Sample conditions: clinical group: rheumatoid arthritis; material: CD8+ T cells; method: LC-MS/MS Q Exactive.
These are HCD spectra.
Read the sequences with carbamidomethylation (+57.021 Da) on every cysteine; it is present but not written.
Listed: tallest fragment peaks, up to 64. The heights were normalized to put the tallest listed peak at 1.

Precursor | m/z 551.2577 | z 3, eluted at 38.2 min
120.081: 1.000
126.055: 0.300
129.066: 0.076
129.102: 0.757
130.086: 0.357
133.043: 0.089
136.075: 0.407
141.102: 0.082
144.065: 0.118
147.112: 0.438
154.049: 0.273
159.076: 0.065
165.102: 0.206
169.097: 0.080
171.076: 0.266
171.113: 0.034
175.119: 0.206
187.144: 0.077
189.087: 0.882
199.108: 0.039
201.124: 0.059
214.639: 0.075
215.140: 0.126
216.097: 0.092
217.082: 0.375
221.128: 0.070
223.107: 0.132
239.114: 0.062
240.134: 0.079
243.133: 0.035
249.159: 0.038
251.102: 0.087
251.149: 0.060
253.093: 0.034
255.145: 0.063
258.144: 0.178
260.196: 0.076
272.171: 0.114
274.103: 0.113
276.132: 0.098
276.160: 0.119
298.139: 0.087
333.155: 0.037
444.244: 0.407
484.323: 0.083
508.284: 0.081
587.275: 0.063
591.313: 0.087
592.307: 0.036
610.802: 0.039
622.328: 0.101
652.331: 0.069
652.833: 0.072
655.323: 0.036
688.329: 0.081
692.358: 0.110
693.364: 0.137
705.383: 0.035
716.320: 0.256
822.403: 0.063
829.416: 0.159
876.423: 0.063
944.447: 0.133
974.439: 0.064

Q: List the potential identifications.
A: SEGASYLDHTFPAEK (0.99)

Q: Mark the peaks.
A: imm(F) 120.081; a2 189.087; y1-H2O 129.102; y1 147.112; imm(Y) 136.075; y4 444.244; b2 217.082; y1-NH3 130.086; y2-H2O 258.144; y7 829.416; y8 944.447; internal SY-CO 223.107; b3 274.103; y6 692.358; internal GAS 216.097; y5 591.313; internal SY 251.102; internal PAE 298.139; internal PA-CO 141.102; internal PA 169.097; internal GA 129.066; internal AS 159.076; internal HT 239.114; y10++ 610.802; internal DH 253.093

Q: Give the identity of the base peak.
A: At m/z 120.081: imm(F), corresponding to the immonium ion of phenylalanine.

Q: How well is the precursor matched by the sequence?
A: By calculation the m/z is 551.2581, which means an error of -0.8 ppm.

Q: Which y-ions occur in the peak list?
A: y1, y4, y5, y6, y7, y8 and y10.

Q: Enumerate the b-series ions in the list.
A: b2 and b3.